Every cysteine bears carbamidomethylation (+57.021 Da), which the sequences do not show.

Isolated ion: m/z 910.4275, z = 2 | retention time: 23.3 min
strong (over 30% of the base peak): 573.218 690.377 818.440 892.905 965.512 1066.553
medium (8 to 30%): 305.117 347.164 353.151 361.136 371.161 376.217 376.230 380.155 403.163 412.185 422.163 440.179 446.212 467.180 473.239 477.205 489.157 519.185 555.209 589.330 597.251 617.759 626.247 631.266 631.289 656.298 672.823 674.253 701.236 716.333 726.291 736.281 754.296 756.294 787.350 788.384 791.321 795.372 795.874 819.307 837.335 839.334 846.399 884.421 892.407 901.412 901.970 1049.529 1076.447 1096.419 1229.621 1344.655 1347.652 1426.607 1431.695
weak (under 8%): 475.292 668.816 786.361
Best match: ETGTSDYTFQTNVSAAK
Confidence: very high, 99%
Molecular formula: C77H118N20O31; Calculated monoisotopic mass: 1818.8272 Da; Precursor mass error: +7.3 ppm; Intensity explained: 59%; Bond coverage: 11 of 16; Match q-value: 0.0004; From protein: Uncharacterized protein (CHLRE_07g322500v5, A8I7A8); Organism: Chlamydomonas reinhardtii; Order not fixed by the main ion series: E1-T2, G3-T4, S14-K17
Annotation: 361.136 [int(GTSD)], 371.161 [b4-H2O], 376.217 [y4], 412.185 [int(YTF)], 467.180 [int(TSDY)], 475.292 [y5], 573.218 [b6-H2O], 589.330 [y6], 672.823 [y12++], 690.377 [y7], 716.333 [y13++], 726.291 [a7], 736.281 [b7-H2O], 754.296 [b7], 786.361 [y15-H2O++], 795.372 [y15++], 795.874 [y15++ M+1], 818.440 [y8], 837.335 [b8-H2O], 901.412 [parent-H2O++], 965.512 [y9], 1049.529 [y10-NH3], 1066.553 [y10], 1229.621 [y11], 1344.655 [y12], 1426.607 [b13-H2O], 1431.695 [y13]

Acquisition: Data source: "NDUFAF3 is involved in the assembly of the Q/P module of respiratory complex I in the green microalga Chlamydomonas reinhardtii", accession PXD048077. The sample material stems from Chlamydomonas reinhardtii. Experimental condition: material: purified mitochondria; extract: immunoprecipitation eluate. The protease used was trypsin. Spectra were acquired on Q Exactive.